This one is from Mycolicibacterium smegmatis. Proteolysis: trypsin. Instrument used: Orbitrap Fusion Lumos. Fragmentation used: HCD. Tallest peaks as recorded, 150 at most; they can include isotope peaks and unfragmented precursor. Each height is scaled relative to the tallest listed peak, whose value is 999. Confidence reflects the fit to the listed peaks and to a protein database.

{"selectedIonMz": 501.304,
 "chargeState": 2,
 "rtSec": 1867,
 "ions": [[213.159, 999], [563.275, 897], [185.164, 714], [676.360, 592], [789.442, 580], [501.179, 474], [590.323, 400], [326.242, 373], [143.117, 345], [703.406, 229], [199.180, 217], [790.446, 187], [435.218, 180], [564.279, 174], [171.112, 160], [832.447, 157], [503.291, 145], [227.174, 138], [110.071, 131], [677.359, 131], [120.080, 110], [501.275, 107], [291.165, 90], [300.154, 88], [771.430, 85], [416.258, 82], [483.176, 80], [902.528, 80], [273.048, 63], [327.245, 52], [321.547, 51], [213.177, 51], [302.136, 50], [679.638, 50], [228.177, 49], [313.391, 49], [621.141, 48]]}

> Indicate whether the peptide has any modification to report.
None.

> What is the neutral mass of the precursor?
Taking the proton mass 1.00728 off the m/z and then multiplying by 2 gives 1000.593 Da.

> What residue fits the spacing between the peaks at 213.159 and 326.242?
A residue mass of 113.084, that of leucine or isoleucine (L/I), matches the observed gap of 113.083.

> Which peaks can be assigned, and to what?
y3 +SGK (291.165), y5 +SG (435.218), y7 +GA (563.275), y8 +L (676.360), y9 +L (789.442), y10 +L (902.528), b2 +VL (213.159), b3 +L (326.242), y9-18 (771.430), a2 (185.164), internal LG-28 (143.117), internal LG (171.112), internal LL-28 (199.180), internal LL (227.174), internal LL+i (228.177), b3+i (327.245), y7+i (564.279), y8+i (677.359), y9+i (790.446)

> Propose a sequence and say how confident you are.
* VLLLGASGSGK [secure, 99%]

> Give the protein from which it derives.
ABC transporter related protein (MSMEI_6542, I7FVL1), residues 40 to 50.

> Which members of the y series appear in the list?
y3, y5, y7, y8, y9 and y10.

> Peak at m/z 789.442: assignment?
The ion at m/z 789.442 is y9, corresponding to the last 9 residues (LLGASGSGK), charge 1+.

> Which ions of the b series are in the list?
b2 and b3.